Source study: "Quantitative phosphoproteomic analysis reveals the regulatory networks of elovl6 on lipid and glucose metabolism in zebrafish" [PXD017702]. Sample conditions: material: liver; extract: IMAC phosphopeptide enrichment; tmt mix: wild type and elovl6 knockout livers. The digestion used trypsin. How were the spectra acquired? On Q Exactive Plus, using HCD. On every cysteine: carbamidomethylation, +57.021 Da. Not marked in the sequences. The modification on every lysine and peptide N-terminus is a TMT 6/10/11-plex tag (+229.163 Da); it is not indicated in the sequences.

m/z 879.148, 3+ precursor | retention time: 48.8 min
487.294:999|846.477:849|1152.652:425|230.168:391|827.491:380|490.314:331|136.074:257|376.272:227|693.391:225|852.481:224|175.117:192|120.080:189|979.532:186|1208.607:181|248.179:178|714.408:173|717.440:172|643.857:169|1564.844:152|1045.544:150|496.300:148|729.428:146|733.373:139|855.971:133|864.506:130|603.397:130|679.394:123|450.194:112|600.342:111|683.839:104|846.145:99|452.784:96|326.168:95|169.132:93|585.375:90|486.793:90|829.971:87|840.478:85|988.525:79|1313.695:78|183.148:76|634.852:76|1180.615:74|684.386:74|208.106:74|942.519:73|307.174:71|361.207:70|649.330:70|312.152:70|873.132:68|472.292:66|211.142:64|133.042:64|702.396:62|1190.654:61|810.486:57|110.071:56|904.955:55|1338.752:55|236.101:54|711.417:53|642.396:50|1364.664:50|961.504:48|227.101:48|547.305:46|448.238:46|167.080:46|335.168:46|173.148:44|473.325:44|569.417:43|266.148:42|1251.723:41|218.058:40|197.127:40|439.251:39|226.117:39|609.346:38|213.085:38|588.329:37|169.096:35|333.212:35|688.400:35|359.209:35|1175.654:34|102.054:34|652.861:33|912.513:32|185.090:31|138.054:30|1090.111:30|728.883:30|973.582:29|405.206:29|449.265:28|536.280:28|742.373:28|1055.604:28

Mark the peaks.
y_1 +R (175.117), y_3 +TE (405.206), y_6 +PIV (714.408), y_7 +L (827.491), y_8 +D (942.519), y_9 +L (1055.604), y_10 +P (1152.652), y_11 +V (1251.723), y_12 +S (1338.752), y_14 +PE (1564.844), b_1 +M (361.207), b_2 +S (448.238), b_3 +V (547.305), b_4 2+ +K (452.784), b_5 2+ +S[Phospho] (536.280), b_7 2+ +PE (649.330), b_9 2+ +SV (742.373), b_12 2+ +PLD (904.955), b_13 2+ +L (961.504), b_5-H3PO4 (973.582), b_5-H3PO4 2+ (487.294), b_8-H3PO4 2+ (643.857), b_8-H2O 2+ (683.839), b_9-H3PO4 2+ (693.391), b_9-H2O 2+ (733.373), b_12-H3PO4 2+ (855.971), b_13-H3PO4 2+ (912.513), a_1 (333.212), parent-H3PO4 3+ (846.477), parent-H2O 3+ (873.132), internal VP-CO (169.132), internal PL-CO (183.148), internal VP (197.127), internal PL (211.142), internal PE (227.101), internal PLD (326.168), internal PLDL (439.251), E immonium (102.054), intact tag (230.168)

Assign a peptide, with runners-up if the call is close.
MSVKS[Phospho]PESVPLDLPIVTER
ID confidence: 99%
Next best: none

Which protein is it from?
Msx2-interacting protein (si:ch1073-335m2.2, F1Q618), residues 2149 to 2167.

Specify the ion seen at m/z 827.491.
The peak at m/z 827.491 comes from y_7, that is, the last 7 residues (LPIVTER), charge 1+.

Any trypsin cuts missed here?
The enzyme failed to cut after K4, giving a count of 1.

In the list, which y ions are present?
y1, y3, y6, y7, y8, y9, y10, y11, y12 and y14.